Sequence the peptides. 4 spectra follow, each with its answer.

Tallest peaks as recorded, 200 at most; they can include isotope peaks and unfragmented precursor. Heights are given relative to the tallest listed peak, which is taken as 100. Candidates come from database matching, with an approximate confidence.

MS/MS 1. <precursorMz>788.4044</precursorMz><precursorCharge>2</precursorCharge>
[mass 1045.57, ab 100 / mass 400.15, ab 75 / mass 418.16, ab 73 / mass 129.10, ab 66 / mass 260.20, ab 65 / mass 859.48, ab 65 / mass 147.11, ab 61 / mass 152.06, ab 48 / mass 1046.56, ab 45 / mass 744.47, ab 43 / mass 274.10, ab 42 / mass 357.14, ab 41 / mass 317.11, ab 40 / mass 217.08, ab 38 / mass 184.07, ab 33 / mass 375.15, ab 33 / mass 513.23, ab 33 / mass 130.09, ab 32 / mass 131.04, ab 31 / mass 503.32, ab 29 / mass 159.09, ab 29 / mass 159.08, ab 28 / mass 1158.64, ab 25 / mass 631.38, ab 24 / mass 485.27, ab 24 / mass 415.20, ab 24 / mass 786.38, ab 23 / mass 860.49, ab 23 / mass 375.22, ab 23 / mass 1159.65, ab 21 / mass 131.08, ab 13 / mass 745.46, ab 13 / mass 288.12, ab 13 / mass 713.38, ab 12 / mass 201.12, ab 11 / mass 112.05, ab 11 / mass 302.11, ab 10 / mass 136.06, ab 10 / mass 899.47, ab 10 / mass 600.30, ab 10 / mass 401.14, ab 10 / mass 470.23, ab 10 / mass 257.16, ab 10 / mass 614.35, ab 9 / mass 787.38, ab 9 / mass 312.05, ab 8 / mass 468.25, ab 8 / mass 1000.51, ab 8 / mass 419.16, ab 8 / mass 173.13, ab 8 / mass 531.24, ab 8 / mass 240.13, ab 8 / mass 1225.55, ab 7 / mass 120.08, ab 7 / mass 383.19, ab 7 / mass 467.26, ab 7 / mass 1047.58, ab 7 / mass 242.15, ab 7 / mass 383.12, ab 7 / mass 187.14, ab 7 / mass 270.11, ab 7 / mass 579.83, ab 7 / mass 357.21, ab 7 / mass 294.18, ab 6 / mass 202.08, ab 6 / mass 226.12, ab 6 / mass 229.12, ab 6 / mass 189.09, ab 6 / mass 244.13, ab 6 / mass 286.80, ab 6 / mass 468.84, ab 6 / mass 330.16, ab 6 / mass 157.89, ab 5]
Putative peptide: [Carbamyl]-SADTLWDIQKDLK
Certainty: confident, 99%
Peaks accounted for: 129.10 -> y1-H2O, 130.09 -> y1-NH3, 131.04 -> b1, 147.11 -> y1, 159.09 -> imm. W, 184.07 -> b2-H2O, 189.09 -> int(DT-CO), 201.12 -> int(DI-CO), 202.08 -> b2, 217.08 -> int(DT), 229.12 -> int(DI), 242.15 -> int(IQ), 244.13 -> int(KD), 257.16 -> int(QK), 260.20 -> y2, 270.11 -> int(ADT-H2O), 288.12 -> int(ADT), 302.11 -> int(WD), 317.11 -> b3, 330.16 -> int(DTL), 357.21 -> y3-H2O, 375.22 -> y3, 400.15 -> b4-H2O, 415.20 -> int(LWD), 418.16 -> b4, 419.16 -> b4 iso1, 485.27 -> int(DIQK), 503.32 -> y4, 513.23 -> b5-H2O, 531.24 -> b5, 579.83 -> y9^2+, 614.35 -> y5-NH3, 631.38 -> y5, 744.47 -> y6, 859.48 -> y7, 860.49 -> y7 iso1, 1045.57 -> y8, 1046.56 -> y8 iso1, 1158.64 -> y9, 1159.65 -> y9 iso1

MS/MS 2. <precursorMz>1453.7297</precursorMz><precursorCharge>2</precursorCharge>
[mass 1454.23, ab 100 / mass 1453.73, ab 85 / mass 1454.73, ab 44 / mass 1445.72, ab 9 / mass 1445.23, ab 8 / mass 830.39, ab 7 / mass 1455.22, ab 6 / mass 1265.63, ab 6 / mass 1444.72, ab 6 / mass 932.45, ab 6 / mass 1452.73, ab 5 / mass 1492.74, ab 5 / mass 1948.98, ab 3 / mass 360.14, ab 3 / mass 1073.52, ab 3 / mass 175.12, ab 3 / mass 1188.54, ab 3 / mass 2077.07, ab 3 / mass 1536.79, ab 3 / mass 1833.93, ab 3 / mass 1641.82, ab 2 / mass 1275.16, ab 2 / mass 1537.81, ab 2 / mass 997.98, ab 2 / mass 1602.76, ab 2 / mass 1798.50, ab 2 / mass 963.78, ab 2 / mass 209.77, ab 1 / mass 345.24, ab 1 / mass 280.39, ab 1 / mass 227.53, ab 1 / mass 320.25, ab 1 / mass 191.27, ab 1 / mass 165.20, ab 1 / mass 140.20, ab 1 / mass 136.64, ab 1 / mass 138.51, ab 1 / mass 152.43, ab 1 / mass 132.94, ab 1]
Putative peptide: TEEVKQDKDDIINIFSVASGHLYER
Certainty: fairly confident, 90%
Peaks accounted for: 175.12 -> y1, 360.14 -> b3, 830.39 -> b7, 932.45 -> y8, 1073.52 -> b9, 1188.54 -> b10, 1265.63 -> y11, 1444.72 -> precursor-H2O^2+, 1445.23 -> precursor-H2O^2+ iso1, 1445.72 -> precursor-H2O^2+ iso2, 1453.73 -> precursor^2+, 1454.23 -> precursor^2+ iso1, 1454.73 -> precursor^2+ iso2, 1492.74 -> y13, 1641.82 -> b14, 1833.93 -> y16, 1948.98 -> y17, 2077.07 -> y18

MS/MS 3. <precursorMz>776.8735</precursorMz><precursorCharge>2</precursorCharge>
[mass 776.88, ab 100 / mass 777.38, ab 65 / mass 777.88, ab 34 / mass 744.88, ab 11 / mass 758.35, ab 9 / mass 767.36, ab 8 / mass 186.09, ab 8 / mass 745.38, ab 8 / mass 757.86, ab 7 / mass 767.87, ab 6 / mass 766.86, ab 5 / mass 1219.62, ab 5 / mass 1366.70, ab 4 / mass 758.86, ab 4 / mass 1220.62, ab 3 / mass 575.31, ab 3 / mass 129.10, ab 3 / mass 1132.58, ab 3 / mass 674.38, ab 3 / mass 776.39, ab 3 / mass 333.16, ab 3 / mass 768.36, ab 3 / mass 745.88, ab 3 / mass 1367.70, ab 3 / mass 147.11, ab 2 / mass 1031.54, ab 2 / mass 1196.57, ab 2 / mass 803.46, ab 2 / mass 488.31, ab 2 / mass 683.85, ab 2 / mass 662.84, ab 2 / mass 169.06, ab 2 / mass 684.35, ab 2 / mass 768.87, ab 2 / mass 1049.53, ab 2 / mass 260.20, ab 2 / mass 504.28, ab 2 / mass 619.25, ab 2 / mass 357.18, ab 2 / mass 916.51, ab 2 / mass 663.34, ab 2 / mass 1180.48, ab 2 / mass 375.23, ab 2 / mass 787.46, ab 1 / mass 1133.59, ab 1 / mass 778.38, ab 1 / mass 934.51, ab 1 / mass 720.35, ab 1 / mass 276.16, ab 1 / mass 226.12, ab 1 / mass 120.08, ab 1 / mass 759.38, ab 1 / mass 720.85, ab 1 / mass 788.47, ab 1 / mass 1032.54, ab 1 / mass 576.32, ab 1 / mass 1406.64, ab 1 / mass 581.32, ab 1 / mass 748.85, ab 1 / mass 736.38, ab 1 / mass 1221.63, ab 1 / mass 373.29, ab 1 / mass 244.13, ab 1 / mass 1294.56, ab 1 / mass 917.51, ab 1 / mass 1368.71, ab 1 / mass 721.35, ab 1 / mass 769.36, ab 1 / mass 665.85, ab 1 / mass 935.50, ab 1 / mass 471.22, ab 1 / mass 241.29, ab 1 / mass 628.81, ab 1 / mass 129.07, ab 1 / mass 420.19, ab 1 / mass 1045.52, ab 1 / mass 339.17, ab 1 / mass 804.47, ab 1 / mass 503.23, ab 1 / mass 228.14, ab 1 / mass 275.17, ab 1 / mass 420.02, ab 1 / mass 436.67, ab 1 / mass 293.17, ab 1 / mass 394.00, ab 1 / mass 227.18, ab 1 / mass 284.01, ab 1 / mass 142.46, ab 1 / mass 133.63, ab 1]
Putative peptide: GQFSTDELVAEVEK isolated at M+1
Certainty: fairly confident, 90%
Peaks accounted for: 120.08 -> imm. F, 129.10 -> y1-H2O, 147.11 -> y1, 169.06 -> b2-NH3, 186.09 -> b2, 276.16 -> y2, 333.16 -> b3, 375.23 -> y3, 420.19 -> b4, 503.23 -> b5-H2O, 504.28 -> y4, 575.31 -> y5, 576.32 -> y5 iso1, 619.25 -> b6-NH3, 674.38 -> y6, 683.85 -> y12^2+, 684.35 -> y12^2+ iso1, 776.39 -> precursor^2+, 787.46 -> y7, 788.47 -> y7 iso1, 916.51 -> y8, 917.51 -> y8 iso1, 1031.54 -> y9, 1032.54 -> y9 iso1, 1132.58 -> y10, 1133.59 -> y10 iso1, 1219.62 -> y11, 1220.62 -> y11 iso1, 1366.70 -> y12, 1367.70 -> y12 iso1

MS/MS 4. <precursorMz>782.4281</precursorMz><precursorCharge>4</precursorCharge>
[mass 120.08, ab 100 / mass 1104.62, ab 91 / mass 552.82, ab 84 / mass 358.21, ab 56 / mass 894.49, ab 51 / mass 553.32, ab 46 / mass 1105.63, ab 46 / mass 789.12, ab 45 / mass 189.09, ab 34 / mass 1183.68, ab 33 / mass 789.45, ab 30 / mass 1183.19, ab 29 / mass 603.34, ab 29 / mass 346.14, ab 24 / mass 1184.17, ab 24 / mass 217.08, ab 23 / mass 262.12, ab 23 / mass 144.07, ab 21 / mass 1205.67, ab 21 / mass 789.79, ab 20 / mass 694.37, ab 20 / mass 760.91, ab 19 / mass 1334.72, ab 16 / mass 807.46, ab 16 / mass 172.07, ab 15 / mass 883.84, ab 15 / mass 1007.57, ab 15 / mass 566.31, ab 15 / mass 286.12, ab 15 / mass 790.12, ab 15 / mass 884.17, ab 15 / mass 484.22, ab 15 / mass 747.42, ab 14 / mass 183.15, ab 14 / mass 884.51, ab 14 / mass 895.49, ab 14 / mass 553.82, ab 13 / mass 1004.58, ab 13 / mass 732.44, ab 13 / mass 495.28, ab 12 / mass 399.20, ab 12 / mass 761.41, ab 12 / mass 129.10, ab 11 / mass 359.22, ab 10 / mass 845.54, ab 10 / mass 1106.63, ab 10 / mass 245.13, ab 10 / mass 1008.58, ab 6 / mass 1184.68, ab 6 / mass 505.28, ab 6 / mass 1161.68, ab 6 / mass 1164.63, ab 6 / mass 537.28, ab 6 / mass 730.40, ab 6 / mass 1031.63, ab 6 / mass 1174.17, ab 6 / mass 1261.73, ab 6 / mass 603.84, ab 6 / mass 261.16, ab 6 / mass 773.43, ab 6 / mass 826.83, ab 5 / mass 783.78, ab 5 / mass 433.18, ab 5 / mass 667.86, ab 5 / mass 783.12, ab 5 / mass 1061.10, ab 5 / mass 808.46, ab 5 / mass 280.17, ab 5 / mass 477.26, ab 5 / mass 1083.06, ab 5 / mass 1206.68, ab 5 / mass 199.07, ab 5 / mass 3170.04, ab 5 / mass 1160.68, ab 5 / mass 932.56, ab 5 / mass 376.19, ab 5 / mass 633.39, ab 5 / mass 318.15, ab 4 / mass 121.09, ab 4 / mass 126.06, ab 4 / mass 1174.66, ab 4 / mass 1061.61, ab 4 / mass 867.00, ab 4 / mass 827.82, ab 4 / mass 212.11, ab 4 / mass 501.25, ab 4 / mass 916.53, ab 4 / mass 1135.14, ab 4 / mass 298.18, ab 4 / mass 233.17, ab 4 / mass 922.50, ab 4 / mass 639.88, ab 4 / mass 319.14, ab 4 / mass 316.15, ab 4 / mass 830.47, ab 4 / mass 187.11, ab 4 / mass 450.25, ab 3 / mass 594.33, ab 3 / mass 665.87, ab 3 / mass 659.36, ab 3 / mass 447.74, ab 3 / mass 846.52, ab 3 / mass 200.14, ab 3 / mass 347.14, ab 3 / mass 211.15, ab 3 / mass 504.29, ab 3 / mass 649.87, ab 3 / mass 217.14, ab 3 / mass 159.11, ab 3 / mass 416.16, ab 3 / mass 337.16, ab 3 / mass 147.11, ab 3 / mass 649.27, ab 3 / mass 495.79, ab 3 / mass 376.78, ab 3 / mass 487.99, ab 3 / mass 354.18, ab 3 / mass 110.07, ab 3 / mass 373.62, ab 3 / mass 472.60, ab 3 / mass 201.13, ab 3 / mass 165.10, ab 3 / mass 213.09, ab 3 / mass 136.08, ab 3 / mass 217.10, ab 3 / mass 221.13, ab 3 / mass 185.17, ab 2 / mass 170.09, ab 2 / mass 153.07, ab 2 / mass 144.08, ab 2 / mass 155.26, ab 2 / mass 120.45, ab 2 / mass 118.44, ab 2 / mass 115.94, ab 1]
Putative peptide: DTFNGNLPFLFKVLSVETPLSIQAHPNK
Certainty: confident, 99%
Peaks accounted for: 110.07 -> imm. H, 120.08 -> imm. F, 121.09 -> imm. F iso1, 129.10 -> y1-H2O, 144.08 -> int(NG-CO), 147.11 -> y1, 159.11 -> int(SV-CO), 172.07 -> int(NG), 183.15 -> int(LP-CO), 187.11 -> int(SV), 189.09 -> a2, 199.07 -> b2-H2O, 201.13 -> int(LS), 211.15 -> int(LP), 212.11 -> int(PN), 217.08 -> b2, 217.14 -> int(PF-CO), 245.13 -> int(PF), 261.16 -> y2, 262.12 -> int(FN), 280.17 -> int(PLS-H2O), 286.12 -> int(NGN), 298.18 -> int(PLS), 316.15 -> int(SVE), 319.14 -> int(FNG), 346.14 -> b3-H2O, 358.21 -> y3, 359.22 -> y3 iso1, 399.20 -> int(NGNL), 447.74 -> y8^2+, 450.25 -> int(IQAH), 477.26 -> y4-H2O, 495.28 -> y4, 504.29 -> y9^2+, 552.82 -> y10^2+, 553.32 -> y10^2+ iso1, 553.82 -> y10^2+ iso2, 566.31 -> y5, 594.33 -> y11-H2O^2+, 603.34 -> y11^2+, 603.84 -> y11^2+ iso1, 633.39 -> int(PFLFK), 649.27 -> b6, 667.86 -> y12^2+, 694.37 -> y6, 760.91 -> y14^2+, 761.41 -> y14^2+ iso1, 789.12 -> y21^3+, 789.45 -> y21^3+ iso1, 789.79 -> y21^3+ iso2, 807.46 -> y7, 808.46 -> y7 iso1, 826.83 -> y22^3+, 867.00 -> y16^2+, 883.84 -> y24^3+, 884.17 -> y24^3+ iso1, 884.51 -> y24^3+ iso2, 894.49 -> y8, 895.49 -> y8 iso1, 1004.58 -> y18^2+, 1007.57 -> y9, 1008.58 -> y9 iso1, 1061.10 -> y19^2+, 1061.61 -> y19^2+ iso1, 1104.62 -> y10, 1105.63 -> y10 iso1, 1106.63 -> y10 iso2, 1174.17 -> y21-H2O^2+, 1174.66 -> y21-H2O^2+ iso1, 1183.19 -> y21^2+, 1205.67 -> y11, 1334.72 -> y12

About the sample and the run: The sample is from Homo sapiens. The proteins underwent trypsin digestion. The data were collected using HCD fragmentation.